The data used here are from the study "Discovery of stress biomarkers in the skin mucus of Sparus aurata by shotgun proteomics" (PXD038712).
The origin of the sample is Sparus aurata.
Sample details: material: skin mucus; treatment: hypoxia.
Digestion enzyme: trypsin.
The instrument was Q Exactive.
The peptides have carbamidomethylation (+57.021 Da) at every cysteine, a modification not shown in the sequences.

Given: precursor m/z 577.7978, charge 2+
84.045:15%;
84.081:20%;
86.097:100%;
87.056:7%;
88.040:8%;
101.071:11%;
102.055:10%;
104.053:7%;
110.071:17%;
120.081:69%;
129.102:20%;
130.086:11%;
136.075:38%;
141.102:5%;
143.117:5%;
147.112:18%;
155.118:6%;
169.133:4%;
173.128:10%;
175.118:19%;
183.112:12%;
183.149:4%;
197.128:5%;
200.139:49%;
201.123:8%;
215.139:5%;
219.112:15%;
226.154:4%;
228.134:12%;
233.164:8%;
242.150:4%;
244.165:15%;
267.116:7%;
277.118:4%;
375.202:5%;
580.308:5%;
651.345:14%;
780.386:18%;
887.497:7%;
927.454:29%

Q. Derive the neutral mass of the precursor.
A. Result 1153.581 Da; calc: (m/z − 1.00728) × 2.

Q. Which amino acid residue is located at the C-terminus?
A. Arginine, i.e. R.

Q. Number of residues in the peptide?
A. Residue count: 9.

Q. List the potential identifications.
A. NLFEAYIER [0.99]

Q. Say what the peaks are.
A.
84.045,imm(E-H2O)
86.097,imm(L/I)
87.056,a1
102.055,imm(E)
120.081,imm(F)
136.075,imm(Y)
175.118,y1
200.139,a2
228.134,b2
277.118,internal FE
375.202,b3
580.308,y4
651.345,y5
780.386,y6
927.454,y7

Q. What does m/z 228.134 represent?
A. m/z 228.134 is assigned as b2, that is, the first 2 residues (NL), charge 1+.

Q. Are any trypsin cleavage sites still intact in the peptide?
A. Zero.